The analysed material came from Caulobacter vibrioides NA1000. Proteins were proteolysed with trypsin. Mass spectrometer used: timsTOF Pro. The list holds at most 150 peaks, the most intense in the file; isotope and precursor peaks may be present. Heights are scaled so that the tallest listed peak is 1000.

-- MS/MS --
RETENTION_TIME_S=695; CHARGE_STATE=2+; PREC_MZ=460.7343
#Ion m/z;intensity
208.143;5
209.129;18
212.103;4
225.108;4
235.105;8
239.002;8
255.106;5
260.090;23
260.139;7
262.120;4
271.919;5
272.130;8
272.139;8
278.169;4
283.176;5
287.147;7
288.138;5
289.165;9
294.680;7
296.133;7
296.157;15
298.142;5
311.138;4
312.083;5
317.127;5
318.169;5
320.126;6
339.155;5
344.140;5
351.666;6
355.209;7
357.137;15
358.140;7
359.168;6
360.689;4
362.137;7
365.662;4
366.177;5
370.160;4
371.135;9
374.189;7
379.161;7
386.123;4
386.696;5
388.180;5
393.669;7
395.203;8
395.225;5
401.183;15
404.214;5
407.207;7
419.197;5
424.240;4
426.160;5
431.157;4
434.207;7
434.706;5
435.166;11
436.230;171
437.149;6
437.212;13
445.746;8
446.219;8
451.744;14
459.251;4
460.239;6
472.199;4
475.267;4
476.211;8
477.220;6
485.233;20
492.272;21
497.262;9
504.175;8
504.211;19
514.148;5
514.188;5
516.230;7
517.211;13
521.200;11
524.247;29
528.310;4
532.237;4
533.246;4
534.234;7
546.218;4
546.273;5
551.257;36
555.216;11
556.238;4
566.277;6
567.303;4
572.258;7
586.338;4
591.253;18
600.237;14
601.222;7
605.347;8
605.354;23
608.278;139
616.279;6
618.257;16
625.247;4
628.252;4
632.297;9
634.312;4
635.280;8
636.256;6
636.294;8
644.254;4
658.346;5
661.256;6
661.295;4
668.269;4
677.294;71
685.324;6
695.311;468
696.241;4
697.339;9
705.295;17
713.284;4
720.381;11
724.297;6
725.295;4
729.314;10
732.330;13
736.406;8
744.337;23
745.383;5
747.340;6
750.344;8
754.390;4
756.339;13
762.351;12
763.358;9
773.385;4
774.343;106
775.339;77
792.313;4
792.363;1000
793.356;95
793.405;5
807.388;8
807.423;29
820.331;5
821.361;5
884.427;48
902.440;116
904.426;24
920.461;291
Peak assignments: b2-H2O at 208.143, b2-NH3 at 209.129, internal-SGD at 260.090, internal-FN at 262.120, y2 at 289.165, y5-NH3^2+ at 296.133, b3-NH3 at 296.157, internal-GDF at 320.126, y6-H2O^2+ at 339.155, y3 at 436.230, b5 at 485.233, internal-PSGDF at 504.211, y4-H2O at 533.246, y4-NH3 at 534.234, y4 at 551.257, y5-NH3 at 591.253, y5 at 608.278, b6 at 632.297, y6-H2O at 677.294, y6 at 695.311, b7-NH3 at 729.314, y7 at 792.363, precursor at 920.461
Proposed sequence: KPSGDFNR (0.99)
Mods: none
Calculated monoisotopic mass: 919.4512 Da
Mass error: +3.1 ppm
Bonds covered: 6 of 7
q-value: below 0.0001
Source protein: Ribonucleoside-diphosphate reductase (CCNA_03607, A0A0H3CC10)
Location: 210-217
Measured neutral mass: 919.454 Da